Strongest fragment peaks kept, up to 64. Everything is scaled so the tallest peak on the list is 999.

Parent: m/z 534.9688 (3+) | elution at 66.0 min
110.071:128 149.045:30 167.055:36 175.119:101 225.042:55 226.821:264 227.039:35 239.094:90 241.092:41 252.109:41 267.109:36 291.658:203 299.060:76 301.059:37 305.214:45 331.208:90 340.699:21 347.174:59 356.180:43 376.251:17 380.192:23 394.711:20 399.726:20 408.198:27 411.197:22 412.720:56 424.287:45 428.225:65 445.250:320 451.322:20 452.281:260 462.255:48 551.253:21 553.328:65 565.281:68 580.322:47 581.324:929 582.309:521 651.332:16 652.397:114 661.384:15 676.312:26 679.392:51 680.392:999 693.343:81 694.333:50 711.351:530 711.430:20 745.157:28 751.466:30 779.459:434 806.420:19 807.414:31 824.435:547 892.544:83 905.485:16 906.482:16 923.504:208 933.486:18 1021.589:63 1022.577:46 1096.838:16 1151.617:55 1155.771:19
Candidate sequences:
1) (tmtpro)-FEVVLEHNGVR [99%]
Modifications: a TMTpro tag on the N-terminus
Elemental formula: C66[13C]7H116N18[15N]2O20
Monoisotopic mass: 1601.8850 Da
Precursor mass error: -0.3 ppm
Share of listed intensity explained: 85%
Bond coverage: 9 of 10
Observed mass: 1601.885 Da
Order not shown by the fragments: G9-V10
Fragment matches:
110.071 128 imm H
149.045 30 ?
167.055 36 ?
175.119 101 y1
225.042 55 ?
226.821 264 ?
227.039 35 ?
239.094 90 ?
241.092 41 ?
252.109 41 internal-HN
267.109 36 internal-EH
291.658 203 y5^2+
299.060 76 ?
301.059 37 ?
305.214 45 intact tag
331.208 90 y3
340.699 21 ?
347.174 59 y6-H2O^2+
356.180 43 y6^2+
376.251 17 ?
380.192 23 internal-LEH
394.711 20 ?
399.726 20 ?
408.198 27 internal-HNGV
411.197 22 ?
412.720 56 y7^2+
424.287 45 a1
428.225 65 y4-NH3
445.250 320 y4
451.322 20 ?
452.281 260 b1
462.255 48 y8^2+
551.253 21 ?
553.328 65 a2
565.281 68 y5-NH3
580.322 47 ?
581.324 929 b2
582.309 521 y5
651.332 16 ?
652.397 114 a3
661.384 15 ?
676.312 26 ?
679.392 51 ?
680.392 999 b3
693.343 81 y6-H2O
694.333 50 ?
711.351 530 y6
711.430 20 ?
745.157 28 ?
751.466 30 a4
779.459 434 b4
806.420 19 y7-H2O
807.414 31 y7-NH3
824.435 547 y7
892.544 83 b5
905.485 16 y8-H2O
906.482 16 y8-NH3
923.504 208 y8
933.486 18 ?
1021.589 63 b6
1022.577 46 y9
1096.838 16 ?
1151.617 55 y10
1155.771 19 ?

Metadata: The proteins had been digested by trypsin. The mass spectrometer used for acquisition was Orbitrap Fusion Lumos.